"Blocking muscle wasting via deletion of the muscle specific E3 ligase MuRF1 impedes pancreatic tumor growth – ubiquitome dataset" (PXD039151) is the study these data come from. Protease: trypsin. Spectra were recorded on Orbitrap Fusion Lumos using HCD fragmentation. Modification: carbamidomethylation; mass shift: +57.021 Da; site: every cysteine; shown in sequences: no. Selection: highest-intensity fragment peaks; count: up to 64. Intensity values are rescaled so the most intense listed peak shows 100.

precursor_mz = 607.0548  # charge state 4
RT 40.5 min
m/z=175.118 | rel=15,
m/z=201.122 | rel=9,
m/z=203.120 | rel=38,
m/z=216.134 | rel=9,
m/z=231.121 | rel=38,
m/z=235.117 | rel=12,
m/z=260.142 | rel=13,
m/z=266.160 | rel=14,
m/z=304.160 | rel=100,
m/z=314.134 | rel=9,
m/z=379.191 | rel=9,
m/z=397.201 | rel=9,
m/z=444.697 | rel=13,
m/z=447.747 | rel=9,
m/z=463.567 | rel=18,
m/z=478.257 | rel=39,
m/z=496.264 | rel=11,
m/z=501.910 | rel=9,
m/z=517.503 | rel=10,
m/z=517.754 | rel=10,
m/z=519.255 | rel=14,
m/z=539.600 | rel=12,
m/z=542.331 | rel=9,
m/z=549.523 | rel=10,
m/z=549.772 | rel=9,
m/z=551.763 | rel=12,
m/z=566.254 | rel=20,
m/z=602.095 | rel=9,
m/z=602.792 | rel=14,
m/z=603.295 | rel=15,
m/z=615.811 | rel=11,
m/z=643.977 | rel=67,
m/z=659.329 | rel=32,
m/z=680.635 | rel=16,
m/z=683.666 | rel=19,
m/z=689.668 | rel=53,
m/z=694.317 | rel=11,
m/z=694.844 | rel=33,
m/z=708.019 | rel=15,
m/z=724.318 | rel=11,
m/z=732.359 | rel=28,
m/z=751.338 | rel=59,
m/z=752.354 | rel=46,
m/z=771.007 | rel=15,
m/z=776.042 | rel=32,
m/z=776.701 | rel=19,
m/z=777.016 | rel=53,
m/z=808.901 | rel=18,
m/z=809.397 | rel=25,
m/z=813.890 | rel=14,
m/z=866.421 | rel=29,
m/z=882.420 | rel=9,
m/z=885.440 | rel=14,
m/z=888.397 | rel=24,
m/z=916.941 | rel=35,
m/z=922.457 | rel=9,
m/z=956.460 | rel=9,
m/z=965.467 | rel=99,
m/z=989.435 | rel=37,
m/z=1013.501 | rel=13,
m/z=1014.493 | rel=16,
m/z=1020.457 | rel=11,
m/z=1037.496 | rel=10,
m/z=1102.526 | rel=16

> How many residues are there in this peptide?
It contains 21 residues.

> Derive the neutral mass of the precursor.
With 1.00728 as the proton mass, (m/z − 1.00728) × 4 = 2424.190 Da.

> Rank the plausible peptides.
1) VMKHPTDLDASKITHGQFDER: 99%

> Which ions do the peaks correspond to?
175.118 y1; 203.120 a2; 216.134 internal-SK; 235.117 internal-HP; 260.142 internal-MK; 266.160 internal-KH; 304.160 y2; 314.134 internal-PTD; 397.201 internal-MKH; 444.697 y7++; 463.567 y12+++; 478.257 b4-H2O; 496.264 b4; 501.910 y13+++; 517.503 y18++++; 517.754 y18++++ M+1; 519.255 b9++; 539.600 y14+++; 549.523 y19++++; 549.772 y19++++ M+1; 551.763 y9++; 566.254 y4; 602.792 precursor-NH3++++; 615.811 y10++; 643.977 y17+++; 659.329 y11++; 689.668 y18+++; 694.317 y5; 694.844 y12++; 708.019 b19+++; 732.359 y19+++; 751.338 y6; 752.354 y13++; 776.042 y20+++; 808.901 y14++; 809.397 b7; 866.421 y15++; 888.397 y7; 916.941 y16++; 956.460 y17-H2O++; 965.467 y17++; 989.435 y8; 1037.496 b9; 1102.526 y9